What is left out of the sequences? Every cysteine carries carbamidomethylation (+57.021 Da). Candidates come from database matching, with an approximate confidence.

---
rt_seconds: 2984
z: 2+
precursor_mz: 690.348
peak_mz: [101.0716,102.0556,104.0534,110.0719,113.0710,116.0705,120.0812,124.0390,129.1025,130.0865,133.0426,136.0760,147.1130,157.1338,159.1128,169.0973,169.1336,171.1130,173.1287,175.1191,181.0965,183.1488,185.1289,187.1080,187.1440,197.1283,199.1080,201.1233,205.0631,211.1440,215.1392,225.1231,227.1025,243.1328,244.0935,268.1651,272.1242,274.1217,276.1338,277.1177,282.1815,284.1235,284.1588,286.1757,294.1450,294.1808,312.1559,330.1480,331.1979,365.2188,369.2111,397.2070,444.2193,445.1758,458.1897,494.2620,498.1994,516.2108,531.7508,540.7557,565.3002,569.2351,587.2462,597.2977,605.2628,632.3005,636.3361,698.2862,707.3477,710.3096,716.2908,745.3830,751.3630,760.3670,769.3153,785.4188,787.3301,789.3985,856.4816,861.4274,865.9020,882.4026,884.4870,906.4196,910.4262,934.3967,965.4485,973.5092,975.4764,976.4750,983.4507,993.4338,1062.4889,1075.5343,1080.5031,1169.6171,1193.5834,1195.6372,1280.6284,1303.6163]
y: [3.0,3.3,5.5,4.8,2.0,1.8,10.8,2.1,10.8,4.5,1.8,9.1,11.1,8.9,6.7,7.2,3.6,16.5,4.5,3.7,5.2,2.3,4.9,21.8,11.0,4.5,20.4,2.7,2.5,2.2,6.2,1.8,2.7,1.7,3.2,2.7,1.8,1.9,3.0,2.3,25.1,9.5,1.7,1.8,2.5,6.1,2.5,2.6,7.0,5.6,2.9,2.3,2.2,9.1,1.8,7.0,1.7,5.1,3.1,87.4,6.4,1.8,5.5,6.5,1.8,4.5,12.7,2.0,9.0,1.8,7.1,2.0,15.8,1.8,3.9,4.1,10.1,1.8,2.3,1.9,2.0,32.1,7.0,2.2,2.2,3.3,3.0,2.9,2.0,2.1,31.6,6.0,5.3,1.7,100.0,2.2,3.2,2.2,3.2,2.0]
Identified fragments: 102.0556 = immonium E | 104.0534 = immonium M | 120.0812 = immonium F | 129.1025 = y1-H2O | 130.0865 = y1-NH3 | 147.1130 = y1 | 159.1128 = a2 | 169.0973 = b2-H2O | 171.1130 = int. PT-CO | 173.1287 = int. SI-CO | 181.0965 = int. PT-H2O | 183.1488 = int. IP-CO | 187.1080 = b2 | 199.1080 = int. PT | 201.1233 = int. SI | 211.1440 = int. IP | 272.1242 = int. AAE | 282.1815 = b3-H2O | 294.1808 = y2 | 330.1480 = int. PTM | 365.2188 = y3 | 445.1758 = int. PTMD | 494.2620 = y4 | 516.2108 = int. PTMDA | 531.7508 = y10-H2O^2+ | 540.7557 = y10^2+ | 565.3002 = y5 | 587.2462 = int. PTMDAA | 597.2977 = y11^2+ | 632.3005 = y12-NH3^2+ | 636.3361 = y6 | 751.3630 = y7 | 882.4026 = y8 | 965.4485 = y9-H2O | 983.4507 = y9 | 1062.4889 = y10-H2O | 1080.5031 = y10 | 1193.5834 = y11 | 1280.6284 = y12
Candidate: VSIPTMDAAEAFK 99%
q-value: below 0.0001
Taxon: Photorhabdus laumondii
Precursor neutral mass: 1378.681 Da
Order not shown by the fragments: none

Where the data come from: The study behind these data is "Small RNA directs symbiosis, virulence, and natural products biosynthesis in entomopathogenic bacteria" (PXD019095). Taxon: Photorhabdus laumondii. The peptides come from proteins digested with trypsin. Run on Q Exactive.